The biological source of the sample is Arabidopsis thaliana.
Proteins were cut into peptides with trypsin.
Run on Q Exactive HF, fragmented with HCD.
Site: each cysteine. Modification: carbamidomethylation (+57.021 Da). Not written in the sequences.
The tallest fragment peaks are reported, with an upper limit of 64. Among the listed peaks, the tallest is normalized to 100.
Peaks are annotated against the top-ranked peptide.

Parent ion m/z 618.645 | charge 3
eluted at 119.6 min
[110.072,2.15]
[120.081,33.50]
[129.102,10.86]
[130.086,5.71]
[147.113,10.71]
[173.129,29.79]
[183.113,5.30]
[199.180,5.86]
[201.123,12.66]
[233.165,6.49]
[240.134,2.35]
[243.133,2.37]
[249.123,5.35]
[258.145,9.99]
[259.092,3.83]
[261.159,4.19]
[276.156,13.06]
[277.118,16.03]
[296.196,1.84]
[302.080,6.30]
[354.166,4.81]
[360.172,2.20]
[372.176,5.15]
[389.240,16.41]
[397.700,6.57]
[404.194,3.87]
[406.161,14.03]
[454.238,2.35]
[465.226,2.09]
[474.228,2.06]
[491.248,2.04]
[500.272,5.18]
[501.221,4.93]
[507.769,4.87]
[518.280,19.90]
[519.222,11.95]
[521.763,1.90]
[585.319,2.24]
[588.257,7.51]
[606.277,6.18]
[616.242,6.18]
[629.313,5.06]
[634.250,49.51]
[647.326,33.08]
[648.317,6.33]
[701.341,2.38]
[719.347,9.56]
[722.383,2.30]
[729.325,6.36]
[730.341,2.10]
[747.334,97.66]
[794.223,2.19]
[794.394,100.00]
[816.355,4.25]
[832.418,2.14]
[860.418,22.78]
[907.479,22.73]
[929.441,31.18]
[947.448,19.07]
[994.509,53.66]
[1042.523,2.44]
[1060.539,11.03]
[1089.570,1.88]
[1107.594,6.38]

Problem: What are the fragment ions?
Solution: 120.081 [imm F], 129.102 [y1-H2O], 130.086 [y1-NH3], 147.113 [y1], 173.129 [internal LS-CO], 183.113 [internal LS-H2O], 201.123 [internal LS], 233.165 [internal IF-CO], 243.133 [internal EL], 249.123 [internal FE-CO], 258.145 [y2-H2O], 259.092 [internal EE], 261.159 [internal IF], 276.156 [y2], 277.118 [internal FE], 354.166 [internal EEL-H2O], 372.176 [internal EEL], 389.240 [y3], 397.700 [y6 2+], 404.194 [b4], 406.161 [internal FEE], 454.238 [y7 2+], 465.226 [b9-H2O 2+], 474.228 [b9 2+], 500.272 [y4-H2O], 501.221 [internal EELE], 518.280 [y4], 519.222 [b5], 521.763 [b10-H2O 2+], 616.242 [b6-H2O], 629.313 [y5-H2O], 634.250 [b6], 647.326 [y5], 729.325 [b7-H2O], 747.334 [b7], 794.394 [y6], 832.418 [a8], 860.418 [b8], 907.479 [y7], 929.441 [b9-H2O], 947.448 [b9], 994.509 [y8], 1042.523 [b10-H2O], 1060.539 [b10], 1107.594 [y9]

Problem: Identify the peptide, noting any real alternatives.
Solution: KGSMDDILSIFEELEK
Posterior probability: 99%

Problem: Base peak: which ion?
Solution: The ion observed at m/z 794.394 is y6. It represents the last 6 residues (FEELEK), charge 1+.

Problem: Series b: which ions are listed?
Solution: b4, b5, b6, b7, b8, b9 and b10.